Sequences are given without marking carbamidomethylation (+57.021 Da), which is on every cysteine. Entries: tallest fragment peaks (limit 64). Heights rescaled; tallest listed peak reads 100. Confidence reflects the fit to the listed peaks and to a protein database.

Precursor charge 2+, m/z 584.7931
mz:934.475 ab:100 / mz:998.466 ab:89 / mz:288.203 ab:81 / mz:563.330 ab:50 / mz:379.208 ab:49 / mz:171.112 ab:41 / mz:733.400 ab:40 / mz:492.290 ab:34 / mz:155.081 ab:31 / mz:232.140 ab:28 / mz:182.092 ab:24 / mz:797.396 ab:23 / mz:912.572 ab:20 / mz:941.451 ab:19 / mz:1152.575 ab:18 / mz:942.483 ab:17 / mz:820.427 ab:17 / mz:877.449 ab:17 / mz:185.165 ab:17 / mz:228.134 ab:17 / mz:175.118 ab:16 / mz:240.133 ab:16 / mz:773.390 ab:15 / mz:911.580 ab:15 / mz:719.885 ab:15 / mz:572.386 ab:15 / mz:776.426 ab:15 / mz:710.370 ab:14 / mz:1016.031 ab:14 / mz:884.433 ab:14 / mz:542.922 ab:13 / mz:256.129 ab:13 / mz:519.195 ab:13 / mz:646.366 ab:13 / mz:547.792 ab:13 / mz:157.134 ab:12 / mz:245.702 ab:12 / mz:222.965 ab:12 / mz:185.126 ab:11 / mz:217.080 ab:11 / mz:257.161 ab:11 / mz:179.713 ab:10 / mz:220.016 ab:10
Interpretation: GLGGSSM[Oxidation]ALFGR, near certain
Mods: oxidation on M7
Elemental formula: C49H81N15O16S
Mass error: +0.9 ppm
Bond coverage: 10 of 11
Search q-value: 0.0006
Precursor neutral mass: 1167.572 Da
Order taken from the database: G1-L2
Interpreted peaks: 171.112 b2; 175.118 y1; 228.134 b3; 232.140 y2; 379.208 y3; 492.290 y4; 563.330 y5; 646.366 y6-CH4SO; 710.370 y6; 733.400 y7-CH4SO; 797.396 y7; 820.427 y8-CH4SO; 877.449 y9-CH4SO; 884.433 y8; 934.475 y10-CH4SO; 941.451 y9; 998.466 y10

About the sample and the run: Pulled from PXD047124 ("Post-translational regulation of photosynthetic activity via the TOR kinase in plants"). The sample was prepared from Nicotiana benthamiana. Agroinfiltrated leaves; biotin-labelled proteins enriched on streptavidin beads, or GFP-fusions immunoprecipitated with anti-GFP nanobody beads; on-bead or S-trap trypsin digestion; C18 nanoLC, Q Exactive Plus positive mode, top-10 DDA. Sample details: material: leaf; treatment: biotin labelling; extract: streptavidin enrichment of biotinylated proteins. For digestion, trypsin was used. Fragmentation mode: HCD.